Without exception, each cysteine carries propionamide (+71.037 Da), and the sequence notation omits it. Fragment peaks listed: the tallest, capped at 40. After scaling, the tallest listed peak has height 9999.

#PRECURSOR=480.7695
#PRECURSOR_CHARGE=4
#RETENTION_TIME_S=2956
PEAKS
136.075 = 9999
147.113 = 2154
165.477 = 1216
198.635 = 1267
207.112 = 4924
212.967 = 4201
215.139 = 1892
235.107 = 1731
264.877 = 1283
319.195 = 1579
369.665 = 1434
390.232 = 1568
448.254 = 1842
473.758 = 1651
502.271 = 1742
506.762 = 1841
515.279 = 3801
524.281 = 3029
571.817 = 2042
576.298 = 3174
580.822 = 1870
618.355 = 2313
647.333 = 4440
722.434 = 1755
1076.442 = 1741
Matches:
1. KVLEHTTHTLLAGEAATK - high, 90%
Precursor mass error: +0.7 ppm
Share of listed intensity explained: 39%
Cleavages seen: 8 of 17
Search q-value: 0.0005
Protein match: N(4)-(Beta-N-acetylglucosaminyl)-L-asparaginase (AGA, F1MGY9)
Organism: Bos taurus
Residues whose order the peaks leave open: K1-H8, G13-E14, A16-T17
Assigned peaks: 147.113 [y1]; 319.195 [y3]; 390.232 [y4]; 473.758 [b8 2+]; 515.279 [b9-H2O 2+]; 524.281 [b9 2+]; 571.817 [b10-H2O 2+]; 576.298 [y6]; 580.822 [b10 2+]; 647.333 [y7]

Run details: Sample organism: Bos taurus. The sample: strain: German Holstein; material: kidney cortex and medulla; medium: total mixed ration, 15% crude protein. Cleavage enzyme: trypsin. Tandem mass spectra were obtained on Q Exactive HF.